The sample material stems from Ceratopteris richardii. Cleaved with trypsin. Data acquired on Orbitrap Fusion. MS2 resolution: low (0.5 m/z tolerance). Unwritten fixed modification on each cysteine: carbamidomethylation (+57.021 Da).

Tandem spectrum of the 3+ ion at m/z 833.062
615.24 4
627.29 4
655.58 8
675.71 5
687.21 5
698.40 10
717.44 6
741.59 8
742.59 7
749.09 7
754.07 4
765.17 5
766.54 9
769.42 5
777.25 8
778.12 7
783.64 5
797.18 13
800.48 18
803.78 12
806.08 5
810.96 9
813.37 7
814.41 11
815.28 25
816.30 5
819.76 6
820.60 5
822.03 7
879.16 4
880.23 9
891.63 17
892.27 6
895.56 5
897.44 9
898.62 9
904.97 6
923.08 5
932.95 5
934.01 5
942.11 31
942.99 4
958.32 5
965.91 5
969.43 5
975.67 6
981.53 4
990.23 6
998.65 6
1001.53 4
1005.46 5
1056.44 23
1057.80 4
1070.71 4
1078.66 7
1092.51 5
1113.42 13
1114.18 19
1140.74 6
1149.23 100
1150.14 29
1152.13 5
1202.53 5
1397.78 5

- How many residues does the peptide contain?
  Peptide length = 23 residues.

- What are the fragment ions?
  [(897.44, "y8"), (891.63, "y16^2"), (942.11, "y17^2"), (1056.44, "y19^2"), (1113.42, "y20^2"), (1149.23, "y21^2"), (766.54, "y21^3"), (615.24, "b6"), (698.40, "b7-18 or y19-18^3")]

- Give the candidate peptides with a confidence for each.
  {"SLADDLTIDADGHIYVTDTYNGK": "confident, 99%"}

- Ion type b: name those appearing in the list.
  b6.

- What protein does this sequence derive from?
  SMP-30/Gluconolactonase/LRE-like region domain-containing protein (KP509_08G052000, A0A8T2UAG0), residues 158 to 180.

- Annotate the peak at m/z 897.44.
  m/z 897.44 is y8: the last 8 residues (VTDTYNGK), charge 1+.